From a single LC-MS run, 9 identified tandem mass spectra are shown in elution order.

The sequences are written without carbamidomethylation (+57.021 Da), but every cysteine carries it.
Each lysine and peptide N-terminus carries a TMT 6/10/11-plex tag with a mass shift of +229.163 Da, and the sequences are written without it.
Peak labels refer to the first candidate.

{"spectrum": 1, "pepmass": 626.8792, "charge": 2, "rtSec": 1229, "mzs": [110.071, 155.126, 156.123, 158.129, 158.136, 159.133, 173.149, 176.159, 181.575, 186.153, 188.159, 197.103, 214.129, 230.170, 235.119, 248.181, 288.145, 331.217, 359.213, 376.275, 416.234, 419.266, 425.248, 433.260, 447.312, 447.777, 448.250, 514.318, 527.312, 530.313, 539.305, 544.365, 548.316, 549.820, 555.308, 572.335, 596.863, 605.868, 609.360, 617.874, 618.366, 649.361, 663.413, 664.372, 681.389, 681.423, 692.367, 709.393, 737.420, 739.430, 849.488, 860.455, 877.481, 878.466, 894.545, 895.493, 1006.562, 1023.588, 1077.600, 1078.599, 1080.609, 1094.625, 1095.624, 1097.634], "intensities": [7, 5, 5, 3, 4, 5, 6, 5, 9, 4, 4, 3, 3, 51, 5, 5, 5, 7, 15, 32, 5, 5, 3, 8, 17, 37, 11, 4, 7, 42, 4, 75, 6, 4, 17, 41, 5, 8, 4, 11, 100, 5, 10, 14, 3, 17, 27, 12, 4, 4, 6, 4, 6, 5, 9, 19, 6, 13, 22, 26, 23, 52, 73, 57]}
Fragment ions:
mz,ion
110.071,imm H
214.129,internal-GR
230.170,tag ion
235.119,internal-HP
331.217,a1
359.213,b1
376.275,y1
416.234,b2
419.266,y5(2+)
447.312,y2
447.777,y6(2+)
544.365,y3
555.308,b3-17
572.335,b3
617.874,parent-18(2+)
618.366,parent-17(2+)
663.413,y4-18
681.423,y4
692.367,b4-17
709.393,b4
849.488,a6
860.455,b6-17
877.481,b6
894.545,y6
Match: EGRHPAK, probability 0.99
Calculated mass: 1251.7453 Da
Organism: Mus musculus

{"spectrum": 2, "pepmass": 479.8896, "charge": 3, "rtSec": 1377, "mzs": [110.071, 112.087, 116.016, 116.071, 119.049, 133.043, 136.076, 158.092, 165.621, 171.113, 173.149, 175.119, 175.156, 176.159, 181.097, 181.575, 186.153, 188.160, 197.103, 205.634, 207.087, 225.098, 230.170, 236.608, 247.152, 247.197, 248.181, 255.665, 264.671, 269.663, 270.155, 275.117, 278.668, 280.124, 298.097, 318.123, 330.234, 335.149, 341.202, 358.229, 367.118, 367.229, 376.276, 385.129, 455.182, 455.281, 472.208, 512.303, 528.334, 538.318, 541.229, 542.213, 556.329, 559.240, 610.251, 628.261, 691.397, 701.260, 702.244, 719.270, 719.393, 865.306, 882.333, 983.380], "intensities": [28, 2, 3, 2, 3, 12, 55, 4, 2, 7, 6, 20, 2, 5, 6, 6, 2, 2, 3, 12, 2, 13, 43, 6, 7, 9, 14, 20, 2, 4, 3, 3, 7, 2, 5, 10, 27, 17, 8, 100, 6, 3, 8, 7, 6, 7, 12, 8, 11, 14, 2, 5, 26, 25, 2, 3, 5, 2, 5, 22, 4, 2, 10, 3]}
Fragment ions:
mz,ion
110.071,imm H
112.087,imm R-17
133.043,imm C(cam)
136.076,imm Y
158.092,y1-17
175.119,y1
197.103,internal-SH-28
207.087,internal-SH-18
225.098,internal-SH
230.170,tag ion
236.608,y3(2+)
280.124,y4(2+)
298.097,internal-HC
318.123,y2-17
330.234,a1
335.149,y2
358.229,b1
367.118,internal-CSH-18
385.129,internal-CSH
455.182,y3-17
455.281,b2
472.208,y3
528.334,a3
538.318,b3-18
541.229,y4-18
542.213,y4-17
556.329,b3
559.240,y4
691.397,a4
701.260,y5-18
702.244,y5-17
719.270,y5
719.393,b4
865.306,y6-17
882.333,y6
983.380,y7
Match: QPTYCSHCR, probability 0.99
Calculated mass: 1436.6492 Da

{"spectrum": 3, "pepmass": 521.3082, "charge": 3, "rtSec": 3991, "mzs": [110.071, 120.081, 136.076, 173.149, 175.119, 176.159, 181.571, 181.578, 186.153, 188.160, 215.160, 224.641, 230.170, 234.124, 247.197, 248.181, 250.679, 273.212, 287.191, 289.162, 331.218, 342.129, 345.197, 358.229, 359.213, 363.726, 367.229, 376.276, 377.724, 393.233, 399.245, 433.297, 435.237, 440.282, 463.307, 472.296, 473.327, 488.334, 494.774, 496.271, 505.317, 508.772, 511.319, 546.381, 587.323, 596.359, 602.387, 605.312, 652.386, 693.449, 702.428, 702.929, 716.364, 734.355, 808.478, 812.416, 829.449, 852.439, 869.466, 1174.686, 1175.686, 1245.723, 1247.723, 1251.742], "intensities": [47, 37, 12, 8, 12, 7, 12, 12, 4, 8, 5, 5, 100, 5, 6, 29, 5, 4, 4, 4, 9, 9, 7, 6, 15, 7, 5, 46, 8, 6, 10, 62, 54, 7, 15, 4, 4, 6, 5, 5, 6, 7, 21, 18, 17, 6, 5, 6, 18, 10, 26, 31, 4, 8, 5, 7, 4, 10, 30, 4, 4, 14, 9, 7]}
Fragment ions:
mz,ion
120.081,imm F
230.170,tag ion
342.129,internal-PED
376.276,y1
377.724,b5(2+)
433.297,y2
435.237,b6(2+)
440.282,b2-17
508.772,b7(2+)
511.319,b3-17
546.381,y3
693.449,y4
808.478,y5
852.439,b6-17
869.466,b6
Match: RAAPEDFLGK, probability 0.99
Calculated mass: 1560.9030 Da
Organism: Mus musculus

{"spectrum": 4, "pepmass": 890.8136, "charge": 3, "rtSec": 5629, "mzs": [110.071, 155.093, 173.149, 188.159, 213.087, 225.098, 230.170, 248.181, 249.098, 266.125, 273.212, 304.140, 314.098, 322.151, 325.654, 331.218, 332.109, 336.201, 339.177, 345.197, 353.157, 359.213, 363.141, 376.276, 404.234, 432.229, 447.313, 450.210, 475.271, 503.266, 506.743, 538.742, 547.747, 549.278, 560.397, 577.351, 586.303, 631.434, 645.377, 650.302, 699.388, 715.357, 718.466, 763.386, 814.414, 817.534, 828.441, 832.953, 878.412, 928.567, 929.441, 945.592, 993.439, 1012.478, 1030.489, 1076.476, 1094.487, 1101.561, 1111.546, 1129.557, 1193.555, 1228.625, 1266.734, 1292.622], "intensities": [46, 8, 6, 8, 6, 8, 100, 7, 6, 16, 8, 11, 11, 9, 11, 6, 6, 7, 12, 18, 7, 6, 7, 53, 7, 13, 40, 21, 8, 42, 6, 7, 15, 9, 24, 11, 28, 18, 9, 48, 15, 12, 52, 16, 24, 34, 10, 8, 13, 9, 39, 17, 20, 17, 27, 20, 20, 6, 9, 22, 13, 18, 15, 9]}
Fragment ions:
mz,ion
230.170,tag ion
331.218,a1
359.213,b1
376.276,y1
577.351,y3
715.357,b5
828.441,b6
Match: EGQGNLPVRGTIPDMIADSNK, probability 0.90
Calculated mass: 2669.4212 Da
Organism: Mus musculus
Another precursor seems to contribute: DSAM[Oxidation]IDDTVVIPSHQVSALAK (3+, m/z 891.15): b2 432.229, y2 447.313, b3 503.266, y3 560.397, y4 631.434, b4 650.302, y5 718.466, b5 763.386, y6 817.534, b6 878.412, y7 945.592, b7 993.439, b8 1094.487, b9 1193.555, y10 1266.734, b10 1292.622

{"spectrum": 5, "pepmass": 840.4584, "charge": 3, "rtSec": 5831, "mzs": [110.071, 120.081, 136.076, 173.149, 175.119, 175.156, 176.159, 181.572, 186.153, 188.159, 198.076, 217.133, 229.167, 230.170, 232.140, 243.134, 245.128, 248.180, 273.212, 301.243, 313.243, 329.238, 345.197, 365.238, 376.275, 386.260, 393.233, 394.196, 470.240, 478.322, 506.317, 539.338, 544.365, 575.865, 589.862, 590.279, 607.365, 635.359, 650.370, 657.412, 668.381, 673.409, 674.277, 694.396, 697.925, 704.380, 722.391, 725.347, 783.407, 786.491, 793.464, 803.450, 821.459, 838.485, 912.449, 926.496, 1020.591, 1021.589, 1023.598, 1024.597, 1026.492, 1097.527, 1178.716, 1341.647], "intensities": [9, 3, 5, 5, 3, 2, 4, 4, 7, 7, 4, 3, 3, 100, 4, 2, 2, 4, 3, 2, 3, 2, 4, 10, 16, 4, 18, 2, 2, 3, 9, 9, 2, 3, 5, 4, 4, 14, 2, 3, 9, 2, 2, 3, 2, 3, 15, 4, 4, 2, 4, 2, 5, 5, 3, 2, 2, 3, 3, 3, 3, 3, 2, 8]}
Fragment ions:
mz,ion
120.081,imm F
136.076,imm Y
217.133,internal-PF-28
230.170,tag ion
243.134,internal-LE
245.128,internal-PF
365.238,a1
376.275,y1
393.233,b1
478.322,a2
506.317,b2
539.338,y2
544.365,internal-SVK
589.862,b6(2+)
607.365,a3
635.359,b3
650.370,y3-18
668.381,y3
673.409,internal-ESVK
674.277,internal-PFANED
694.396,a4
704.380,b4-18
722.391,b4
783.407,y4
793.464,a5
803.450,b5-18
821.459,b5
912.449,y5
926.496,b12(2+)
1026.492,y6
1097.527,y7
1178.716,b6
1341.647,y9
Match: YLESVKPFANEDEYK, probability 0.99
Calculated mass: 2518.3564 Da
Organism: Mus musculus

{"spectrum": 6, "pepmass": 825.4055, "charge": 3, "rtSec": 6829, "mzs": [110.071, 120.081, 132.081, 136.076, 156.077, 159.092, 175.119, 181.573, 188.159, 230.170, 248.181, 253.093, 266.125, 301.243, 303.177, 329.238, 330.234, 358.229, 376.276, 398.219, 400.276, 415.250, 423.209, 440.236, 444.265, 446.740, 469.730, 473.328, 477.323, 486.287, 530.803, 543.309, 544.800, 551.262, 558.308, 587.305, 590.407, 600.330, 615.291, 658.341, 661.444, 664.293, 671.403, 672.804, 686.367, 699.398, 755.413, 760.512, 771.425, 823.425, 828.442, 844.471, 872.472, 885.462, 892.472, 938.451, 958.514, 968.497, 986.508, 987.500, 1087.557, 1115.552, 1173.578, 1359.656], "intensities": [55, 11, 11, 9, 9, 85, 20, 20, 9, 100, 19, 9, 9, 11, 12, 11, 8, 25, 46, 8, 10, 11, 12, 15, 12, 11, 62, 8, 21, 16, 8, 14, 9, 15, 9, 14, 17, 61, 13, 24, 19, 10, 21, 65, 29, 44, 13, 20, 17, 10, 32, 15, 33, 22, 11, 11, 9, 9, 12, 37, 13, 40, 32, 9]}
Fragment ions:
mz,ion
110.071,imm H
120.081,imm F
159.092,imm W
175.119,y1
230.170,tag ion
266.125,internal-HQ
303.177,y2
330.234,a1
358.229,b1
398.219,b2-17
415.250,b2
423.209,y3-17
440.236,y3
486.287,b3
543.309,b4
587.305,y4
600.330,b5
658.341,y5
671.403,a6
699.398,b6
771.425,y6
828.442,b7
872.472,y7
885.462,b8
958.514,a9
968.497,b9-18
986.508,b9
987.500,y8
1087.557,a10
1115.552,b10
1173.578,y9
1359.656,y10
Match: QGAGGVEGTEWWDTLAFHQR, probability 0.99
Calculated mass: 2473.1978 Da
Organism: Mus musculus

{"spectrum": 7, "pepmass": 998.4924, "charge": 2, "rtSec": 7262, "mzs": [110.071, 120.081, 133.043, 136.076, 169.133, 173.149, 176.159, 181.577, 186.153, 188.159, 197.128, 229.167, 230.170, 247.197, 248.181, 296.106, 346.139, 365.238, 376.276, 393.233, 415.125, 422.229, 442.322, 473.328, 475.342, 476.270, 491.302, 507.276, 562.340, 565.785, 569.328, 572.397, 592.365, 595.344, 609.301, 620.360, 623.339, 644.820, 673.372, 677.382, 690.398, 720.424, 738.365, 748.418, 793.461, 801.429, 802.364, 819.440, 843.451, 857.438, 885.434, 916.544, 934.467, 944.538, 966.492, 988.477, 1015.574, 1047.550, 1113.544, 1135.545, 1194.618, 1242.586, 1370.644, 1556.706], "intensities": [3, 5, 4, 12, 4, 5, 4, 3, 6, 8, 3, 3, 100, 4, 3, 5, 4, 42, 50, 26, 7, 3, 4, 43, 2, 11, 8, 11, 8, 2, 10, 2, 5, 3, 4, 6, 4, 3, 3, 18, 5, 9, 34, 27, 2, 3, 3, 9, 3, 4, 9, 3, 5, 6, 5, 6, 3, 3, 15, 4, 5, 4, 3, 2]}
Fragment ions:
mz,ion
120.081,imm F
136.076,imm Y
230.170,tag ion
365.238,a1
376.276,y1
393.233,b1
476.270,b2-64
491.302,y2
562.340,y3
623.339,b3-64
673.372,y4-17
690.398,y4
738.365,b4-64
801.429,y5-18
802.364,b4
819.440,y5
885.434,b5-64
934.467,y6
966.492,parent-64(2+)
1047.550,y7
1113.544,b7-64
1194.618,y8
1242.586,b8-64
1370.644,b9-64
1556.706,b11-64
Match: YM[Oxidation]FDFLDEQADK, probability 0.99
Calculated mass: 1994.9701 Da

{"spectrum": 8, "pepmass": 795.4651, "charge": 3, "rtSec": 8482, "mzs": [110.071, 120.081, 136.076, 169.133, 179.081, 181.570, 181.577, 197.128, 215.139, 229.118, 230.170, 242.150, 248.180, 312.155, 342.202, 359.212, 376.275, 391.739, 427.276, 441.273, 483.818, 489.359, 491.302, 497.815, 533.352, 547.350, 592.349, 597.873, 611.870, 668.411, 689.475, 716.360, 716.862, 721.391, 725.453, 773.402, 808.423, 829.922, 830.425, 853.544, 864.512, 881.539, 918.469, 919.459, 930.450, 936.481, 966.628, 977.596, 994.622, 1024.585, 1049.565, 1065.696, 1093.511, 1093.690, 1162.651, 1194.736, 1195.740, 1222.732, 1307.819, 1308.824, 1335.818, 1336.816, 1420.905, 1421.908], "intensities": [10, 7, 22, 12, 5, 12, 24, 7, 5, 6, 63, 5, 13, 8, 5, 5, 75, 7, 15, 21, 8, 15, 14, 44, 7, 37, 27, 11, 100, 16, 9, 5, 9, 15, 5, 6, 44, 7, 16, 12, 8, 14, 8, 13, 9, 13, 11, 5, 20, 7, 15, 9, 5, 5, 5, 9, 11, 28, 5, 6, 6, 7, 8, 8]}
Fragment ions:
mz,ion
169.133,internal-PV-28
197.128,internal-PV
229.118,internal-VE
230.170,tag ion
242.150,internal-LQ
342.202,internal-LVE
359.212,b1
376.275,y1
391.739,b5(2+)
441.273,b6(2+)
491.302,y2
497.815,b7(2+)
547.350,b8(2+)
592.349,y3
611.870,b9(2+)
668.411,b10(2+)
721.391,y4
808.423,y5
853.544,a6
864.512,b6-17
881.539,b6
918.469,y6-18
919.459,y6-17
936.481,y6
966.628,a7
977.596,b7-17
994.622,b7
1049.565,y7
1065.696,a8
1093.690,b8
1162.651,y8
1194.736,a9
1195.740,a9 isotope
1222.732,b9
1307.819,a10
1308.824,a10 isotope
1335.818,b10
1336.816,b10 isotope
Match: ERGLPVLVELLQSETDK, probability 0.99
Calculated mass: 2383.3728 Da
Organism: Mus musculus

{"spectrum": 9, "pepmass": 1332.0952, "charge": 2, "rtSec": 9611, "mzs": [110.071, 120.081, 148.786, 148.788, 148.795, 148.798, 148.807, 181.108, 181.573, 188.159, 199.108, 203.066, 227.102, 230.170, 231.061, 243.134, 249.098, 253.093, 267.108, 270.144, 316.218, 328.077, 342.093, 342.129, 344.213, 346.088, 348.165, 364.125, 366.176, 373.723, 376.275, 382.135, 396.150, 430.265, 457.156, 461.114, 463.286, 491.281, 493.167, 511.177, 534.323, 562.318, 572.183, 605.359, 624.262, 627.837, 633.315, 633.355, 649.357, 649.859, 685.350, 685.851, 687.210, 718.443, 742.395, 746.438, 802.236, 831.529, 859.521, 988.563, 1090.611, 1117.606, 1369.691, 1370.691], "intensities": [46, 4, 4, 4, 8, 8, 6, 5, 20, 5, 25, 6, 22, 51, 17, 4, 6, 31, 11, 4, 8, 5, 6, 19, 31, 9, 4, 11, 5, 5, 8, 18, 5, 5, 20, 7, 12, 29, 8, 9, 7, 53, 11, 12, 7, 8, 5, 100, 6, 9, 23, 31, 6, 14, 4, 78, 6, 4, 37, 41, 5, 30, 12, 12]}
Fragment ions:
mz,ion
110.071,imm H
120.081,imm F
199.108,internal-PE-28
227.102,internal-PE
230.170,tag ion
231.061,y2-18
243.134,internal-LE
249.098,internal-EH-18
253.093,internal-HD
267.108,internal-EH
316.218,a1
342.129,internal-PED
344.213,b1
346.088,y3-18
364.125,internal-EHD-18
366.176,internal-HDI
382.135,internal-EHD
396.150,internal-EEH
457.156,internal-PEDD
461.114,y4-18
463.286,a2
491.281,b2
511.177,internal-EEHD
534.323,a3
562.318,b3
572.183,internal-PEDDD
605.359,a4
633.355,b4
685.350,b10(2+)
685.851,b10(2+) isotope
687.210,internal-PEDDDD
718.443,a5
746.438,b5
831.529,a6
859.521,b6
988.563,b7
1117.606,b8
1369.691,b10
1370.691,b10 isotope
Match: NFAALLEEHDIFVPEDDDDDD, probability 0.90
Calculated mass: 2662.1761 Da
Organism: Mus musculus

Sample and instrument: Taxonomy: Mus musculus. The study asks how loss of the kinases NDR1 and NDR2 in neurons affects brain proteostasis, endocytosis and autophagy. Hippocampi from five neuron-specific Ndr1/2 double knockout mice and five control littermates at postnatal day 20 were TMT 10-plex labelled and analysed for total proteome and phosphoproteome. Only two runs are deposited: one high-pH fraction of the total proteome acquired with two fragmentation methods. The sample: strain: C57BL/6J background; material: hippocampus; time: postnatal day 20; extract: total proteome (phospho-enrichment flow-through), high-pH reversed-phase fraction; tmt mix: 5 control and 5 Ndr1/2 double knockout hippocampi; fraction: high-pH fraction 4. Proteins were proteolysed with trypsin. Fragmentation was carried out by HCD, with Orbitrap Eclipse as the instrument.